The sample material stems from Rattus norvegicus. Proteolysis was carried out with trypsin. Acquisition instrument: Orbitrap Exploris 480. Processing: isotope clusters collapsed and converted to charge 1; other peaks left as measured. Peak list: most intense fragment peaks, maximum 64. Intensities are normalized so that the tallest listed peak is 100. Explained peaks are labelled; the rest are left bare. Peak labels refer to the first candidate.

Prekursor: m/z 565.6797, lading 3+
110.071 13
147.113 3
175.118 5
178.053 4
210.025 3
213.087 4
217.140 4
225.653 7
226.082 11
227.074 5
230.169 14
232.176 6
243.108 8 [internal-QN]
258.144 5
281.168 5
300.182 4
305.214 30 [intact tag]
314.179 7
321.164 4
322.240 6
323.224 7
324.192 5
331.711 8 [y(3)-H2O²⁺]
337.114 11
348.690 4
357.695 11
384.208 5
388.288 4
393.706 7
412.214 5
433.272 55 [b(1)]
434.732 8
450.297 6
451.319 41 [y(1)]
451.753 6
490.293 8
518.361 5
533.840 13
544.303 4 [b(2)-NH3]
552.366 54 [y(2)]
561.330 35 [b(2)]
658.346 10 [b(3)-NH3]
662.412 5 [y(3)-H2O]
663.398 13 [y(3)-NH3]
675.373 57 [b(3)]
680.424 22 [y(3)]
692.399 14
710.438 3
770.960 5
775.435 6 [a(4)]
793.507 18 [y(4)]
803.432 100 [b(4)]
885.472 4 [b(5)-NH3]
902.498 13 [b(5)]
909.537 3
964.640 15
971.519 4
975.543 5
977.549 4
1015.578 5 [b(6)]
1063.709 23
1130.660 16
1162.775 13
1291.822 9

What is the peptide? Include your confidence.
- [TMTpro]-QQNQVLQTK[TMTpro] - 0.90

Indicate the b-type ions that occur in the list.
b1, b2, b3, b4, b5 and b6.